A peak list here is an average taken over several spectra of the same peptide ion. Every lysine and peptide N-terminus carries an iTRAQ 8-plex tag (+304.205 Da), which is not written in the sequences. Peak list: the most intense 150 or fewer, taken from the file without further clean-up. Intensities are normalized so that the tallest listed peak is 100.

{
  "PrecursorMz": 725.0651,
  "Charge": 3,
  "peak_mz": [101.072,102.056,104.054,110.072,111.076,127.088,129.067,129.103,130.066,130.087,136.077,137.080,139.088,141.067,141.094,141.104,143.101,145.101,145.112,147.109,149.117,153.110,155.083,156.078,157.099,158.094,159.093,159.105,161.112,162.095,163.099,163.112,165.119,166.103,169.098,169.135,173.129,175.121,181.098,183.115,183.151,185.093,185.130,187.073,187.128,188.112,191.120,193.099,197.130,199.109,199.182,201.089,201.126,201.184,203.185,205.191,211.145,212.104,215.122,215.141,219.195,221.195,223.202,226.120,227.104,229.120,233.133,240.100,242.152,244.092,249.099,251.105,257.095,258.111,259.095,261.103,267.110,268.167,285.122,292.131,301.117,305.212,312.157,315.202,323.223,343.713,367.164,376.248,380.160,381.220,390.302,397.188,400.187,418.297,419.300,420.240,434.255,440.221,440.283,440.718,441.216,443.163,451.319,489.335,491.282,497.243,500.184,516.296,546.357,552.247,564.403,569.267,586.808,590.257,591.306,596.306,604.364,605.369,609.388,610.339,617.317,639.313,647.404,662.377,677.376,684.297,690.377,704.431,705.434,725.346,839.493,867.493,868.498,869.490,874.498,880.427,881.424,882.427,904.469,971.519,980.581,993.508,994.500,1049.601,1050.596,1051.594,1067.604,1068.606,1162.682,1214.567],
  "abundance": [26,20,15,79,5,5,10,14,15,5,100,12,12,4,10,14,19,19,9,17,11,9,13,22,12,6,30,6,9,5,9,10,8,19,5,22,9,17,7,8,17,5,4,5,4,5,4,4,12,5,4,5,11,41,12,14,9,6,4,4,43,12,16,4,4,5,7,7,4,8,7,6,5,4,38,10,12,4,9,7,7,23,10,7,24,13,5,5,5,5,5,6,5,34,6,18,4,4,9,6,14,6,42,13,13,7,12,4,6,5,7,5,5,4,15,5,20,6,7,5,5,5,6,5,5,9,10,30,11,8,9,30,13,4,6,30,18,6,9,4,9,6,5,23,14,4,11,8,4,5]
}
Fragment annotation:
156.078,y1
285.122,y2
441.216,y4
569.267,y5
684.297,y6
880.427,y8
440.718,y8²⁺
993.508,y9
497.243,y9²⁺
418.297,b1
489.335,b2
546.357,b3
647.404,b4
704.431,b5
867.493,b6
980.581,b7
1067.604,b8
267.110,y2-H2O
212.104,y4-H2O²⁺
552.247,y5-NH3
1049.601,b8-H2O
1162.682,b9-H2O
390.302,a1
839.493,a6
301.117,int(DQG)
312.157,int(PVD)
400.187,int(VDQG)
440.221,int(PVDQ)
596.306,int(PVDQGV)
101.072,Imm-Q
102.056,Imm-E
110.072,Imm-H
136.077,Imm-Y
305.212,whole tag
111.076,Imm-H isotope
137.080,Imm-Y isotope
419.300,b1 isotope
705.434,b5 isotope
868.498,b6 isotope
869.490,b6 2nd isotope
881.424,y8 isotope
882.427,y8 2nd isotope
994.500,y9 isotope
1050.596,b8-H2O isotope
1051.594,b8-H2O 2nd isotope
1068.606,b8 isotope
Interpretation: LAGTGYLSILPVDQGVEH [99%]
Molecular formula: C91[13C]7H157N24[15N]O30; Theoretical neutral mass: 2172.1733 Da; Explained intensity: 40%; Bonds covered: 15 of 17

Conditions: The sample under study is from Escherichia coli. Ions fragmented via HCD.